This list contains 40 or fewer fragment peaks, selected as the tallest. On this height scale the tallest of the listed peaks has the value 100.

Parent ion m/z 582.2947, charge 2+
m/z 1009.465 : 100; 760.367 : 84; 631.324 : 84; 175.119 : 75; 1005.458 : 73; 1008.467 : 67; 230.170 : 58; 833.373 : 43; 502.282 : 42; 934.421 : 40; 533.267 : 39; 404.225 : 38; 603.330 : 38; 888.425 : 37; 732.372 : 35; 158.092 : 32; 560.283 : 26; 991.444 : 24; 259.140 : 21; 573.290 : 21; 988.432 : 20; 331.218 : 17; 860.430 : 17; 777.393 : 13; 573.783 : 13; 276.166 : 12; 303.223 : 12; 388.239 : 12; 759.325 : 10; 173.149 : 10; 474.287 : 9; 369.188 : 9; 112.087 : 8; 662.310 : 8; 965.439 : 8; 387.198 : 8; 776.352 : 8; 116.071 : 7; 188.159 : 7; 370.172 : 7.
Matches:
  (+229.16)-TGNEEQTR - 0.99
Modified residues: a TMT 6/10/11-plex tag on the N-terminus
Chemical formula: C43[13C]4H79N14[15N]O19
Calculated mass: 1162.5781 Da
Mass error: -2.8 ppm
Bonds covered: 7 of 7
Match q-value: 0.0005
Protein match: NIF3-like protein 1 (NIF3L1, Q9GZT8)
Protein positions: 201-208
Organism: Homo sapiens
Measured neutral mass: 1162.575 Da
Stretches of unproven order: none
Fragment annotation:
m/z 1009.465 : 100 [unassigned]; 760.367 : 84 [b5]; 631.324 : 84 [b4]; 175.119 : 75 [y1]; 1005.458 : 73 [unassigned]; 1008.467 : 67 [unassigned]; 230.170 : 58 [cleaved tag]; 833.373 : 43 [y7]; 502.282 : 42 [b3]; 934.421 : 40 [unassigned]; 533.267 : 39 [y4]; 404.225 : 38 [y3]; 603.330 : 38 [a4]; 888.425 : 37 [b6]; 732.372 : 35 [a5]; 158.092 : 32 [y1-NH3]; 560.283 : 26 [unassigned]; 991.444 : 24 [unassigned]; 259.140 : 21 [y2-NH3]; 573.290 : 21 [prec-H2O(2+)]; 988.432 : 20 [unassigned]; 331.218 : 17 [b1]; 860.430 : 17 [a6]; 777.393 : 13 [unassigned]; 573.783 : 13 [prec-NH3(2+)]; 276.166 : 12 [y2]; 303.223 : 12 [a1]; 388.239 : 12 [b2]; 759.325 : 10 [y6-NH3]; 173.149 : 10 [unassigned]; 474.287 : 9 [a3]; 369.188 : 9 [unassigned]; 112.087 : 8 [immonium R-NH3]; 662.310 : 8 [y5]; 965.439 : 8 [unassigned]; 387.198 : 8 [y3-NH3]; 776.352 : 8 [y6]; 116.071 : 7 [unassigned]; 188.159 : 7 [unassigned]; 370.172 : 7 [unassigned].

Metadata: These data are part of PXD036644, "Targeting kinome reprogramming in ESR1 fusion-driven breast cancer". The study's record names Homo sapiens and Mus musculus. Sample details: material: patient-derived xenograft tumor; clinical group: ER-positive breast cancer; fraction: 04. The proteins had been digested by trypsin. Fragmentation was carried out by HCD, with LTQ Orbitrap as the instrument.